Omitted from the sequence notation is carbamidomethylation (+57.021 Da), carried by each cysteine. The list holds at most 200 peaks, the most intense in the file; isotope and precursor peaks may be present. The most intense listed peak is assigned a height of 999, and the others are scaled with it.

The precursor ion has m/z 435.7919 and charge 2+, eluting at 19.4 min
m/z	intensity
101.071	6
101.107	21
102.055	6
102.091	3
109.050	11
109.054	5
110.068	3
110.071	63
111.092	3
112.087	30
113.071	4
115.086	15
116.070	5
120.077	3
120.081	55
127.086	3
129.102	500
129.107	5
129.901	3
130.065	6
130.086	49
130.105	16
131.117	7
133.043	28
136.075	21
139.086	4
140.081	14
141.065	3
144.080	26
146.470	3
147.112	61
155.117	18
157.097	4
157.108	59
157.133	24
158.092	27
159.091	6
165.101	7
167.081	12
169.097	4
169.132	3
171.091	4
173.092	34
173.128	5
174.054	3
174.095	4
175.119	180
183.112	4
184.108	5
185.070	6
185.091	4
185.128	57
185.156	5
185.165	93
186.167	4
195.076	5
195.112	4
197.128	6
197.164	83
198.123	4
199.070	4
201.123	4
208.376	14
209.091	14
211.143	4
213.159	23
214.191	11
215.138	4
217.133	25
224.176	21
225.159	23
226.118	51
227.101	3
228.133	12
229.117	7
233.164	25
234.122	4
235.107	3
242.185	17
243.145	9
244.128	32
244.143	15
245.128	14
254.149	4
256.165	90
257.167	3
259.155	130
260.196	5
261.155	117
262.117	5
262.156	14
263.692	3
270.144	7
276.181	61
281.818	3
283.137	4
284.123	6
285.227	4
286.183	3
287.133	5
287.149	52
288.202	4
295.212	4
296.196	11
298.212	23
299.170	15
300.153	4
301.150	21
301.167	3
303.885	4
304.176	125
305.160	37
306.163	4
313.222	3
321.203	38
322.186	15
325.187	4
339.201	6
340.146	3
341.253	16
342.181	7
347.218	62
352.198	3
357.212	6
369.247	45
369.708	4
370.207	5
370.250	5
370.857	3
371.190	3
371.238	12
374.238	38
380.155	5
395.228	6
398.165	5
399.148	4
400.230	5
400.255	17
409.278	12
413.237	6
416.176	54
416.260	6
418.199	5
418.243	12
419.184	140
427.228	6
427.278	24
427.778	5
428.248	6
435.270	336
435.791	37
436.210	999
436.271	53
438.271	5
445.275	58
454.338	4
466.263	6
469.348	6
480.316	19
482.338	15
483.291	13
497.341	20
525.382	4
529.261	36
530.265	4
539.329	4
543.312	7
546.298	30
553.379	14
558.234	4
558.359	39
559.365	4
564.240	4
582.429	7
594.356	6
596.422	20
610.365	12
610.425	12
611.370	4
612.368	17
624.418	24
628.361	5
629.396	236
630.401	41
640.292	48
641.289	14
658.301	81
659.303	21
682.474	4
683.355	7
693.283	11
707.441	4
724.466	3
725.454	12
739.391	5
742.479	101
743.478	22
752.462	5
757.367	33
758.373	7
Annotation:
y1	147.112
y2	261.155
y3	374.238
y4	445.275
y5	558.359
y6	629.396
y7	742.479
b2	242.185
b3	313.222
b5	497.341
b6	610.425
b7	724.466
y1-H2O	129.102
y1-NH3	130.086
y2-H2O	243.145
y2-NH3	244.128
y3-NH3	357.212
y4-NH3	428.248
y6-NH3	612.368
y7-NH3	725.454
b2-H2O	224.176
b2-NH3	225.159
b3-H2O	295.212
b3-NH3	296.196
b4-NH3	409.278
b5-NH3	480.316
b7-NH3	707.441
a1	101.107
a2	214.191
a3	285.227
a5	469.348
a6	582.429
precursor-NH3 2+	427.278
precursor 2+	435.791
internal ALA	256.165
internal IAL	298.212
internal ALN	299.170
internal IALA	369.247
internal ALA isotope	257.167
internal IALA isotope	370.250
precursor-NH3 2+ isotope	427.778
y5 isotope	559.365
y6 isotope	630.401
y7 isotope	743.478
Best candidate: KIALALNK (firm)
PTMs: none | Calculated mass: 869.5698 Da | Precursor error: -0.7 ppm | Intensity explained: 31% | Backbone bonds with an ion: 7 of 7 | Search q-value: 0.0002 | Taxon: Homo sapiens

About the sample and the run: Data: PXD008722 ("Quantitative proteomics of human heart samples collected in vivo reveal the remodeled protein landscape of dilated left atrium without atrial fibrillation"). Sample species: Homo sapiens. Sample conditions: material: right atrium biopsy; clinical group: mitral valve regurgitation; fraction: 11. The protein sample was treated with trypsin for digestion. For these measurements the instrument was Q Exactive and fragmentation was done by HCD.